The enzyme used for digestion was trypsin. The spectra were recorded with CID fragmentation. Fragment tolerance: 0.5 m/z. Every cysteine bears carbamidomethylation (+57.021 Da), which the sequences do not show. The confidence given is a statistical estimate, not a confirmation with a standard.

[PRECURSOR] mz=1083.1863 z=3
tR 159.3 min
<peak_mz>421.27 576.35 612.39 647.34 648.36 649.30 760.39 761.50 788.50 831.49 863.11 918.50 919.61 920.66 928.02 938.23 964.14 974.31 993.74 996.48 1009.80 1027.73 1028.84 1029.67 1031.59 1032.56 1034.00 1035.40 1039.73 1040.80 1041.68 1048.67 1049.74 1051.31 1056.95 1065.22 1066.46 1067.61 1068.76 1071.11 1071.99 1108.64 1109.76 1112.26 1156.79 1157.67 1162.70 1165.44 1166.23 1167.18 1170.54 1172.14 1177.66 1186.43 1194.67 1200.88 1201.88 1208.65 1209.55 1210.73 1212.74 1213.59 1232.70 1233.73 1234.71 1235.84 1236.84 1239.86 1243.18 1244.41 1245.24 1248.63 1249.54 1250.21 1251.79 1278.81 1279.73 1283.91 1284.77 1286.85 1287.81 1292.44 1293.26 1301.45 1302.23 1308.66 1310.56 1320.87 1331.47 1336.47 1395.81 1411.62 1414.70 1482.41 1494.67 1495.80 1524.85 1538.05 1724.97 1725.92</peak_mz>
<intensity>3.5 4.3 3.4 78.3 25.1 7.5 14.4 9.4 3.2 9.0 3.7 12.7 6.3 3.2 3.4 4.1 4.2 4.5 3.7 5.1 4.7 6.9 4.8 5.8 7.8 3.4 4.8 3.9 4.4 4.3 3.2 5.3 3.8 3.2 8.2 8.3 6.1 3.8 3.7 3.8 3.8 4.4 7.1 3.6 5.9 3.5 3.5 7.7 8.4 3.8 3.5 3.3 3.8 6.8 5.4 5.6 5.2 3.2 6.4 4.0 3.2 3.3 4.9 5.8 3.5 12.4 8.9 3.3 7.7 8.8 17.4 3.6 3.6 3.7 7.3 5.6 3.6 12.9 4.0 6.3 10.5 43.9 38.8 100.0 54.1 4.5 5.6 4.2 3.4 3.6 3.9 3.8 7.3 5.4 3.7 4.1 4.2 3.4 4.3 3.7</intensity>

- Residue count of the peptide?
  It has 28 residues.

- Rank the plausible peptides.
  SINDVFKDIAEYVTESQNYLSALPENCK (0.99)

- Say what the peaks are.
  421.27 [y3+]; 647.34 [y5+]; 648.36 [y5+ M+1]; 760.39 [y6+]; 831.49 [y7+]; 863.11 [b15++]; 918.50 [y8+]; 1027.73 [b18++]; 1031.59 [y9+]; 1108.64 [y19++]; 1177.66 [y10-NH3+]; 1194.67 [y10+]; 1232.70 [b11+]; 1235.84 [b22-H2O++]; 1244.41 [b22++]; 1286.85 [y22++]; 1292.44 [b23-H2O++]; 1301.45 [b23++]; 1308.66 [y11+]; 1395.81 [b12+]; 1724.97 [b15+]; 1725.92 [b15+ M+1]

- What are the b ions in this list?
  b11, b12, b15, b18, b22 and b23.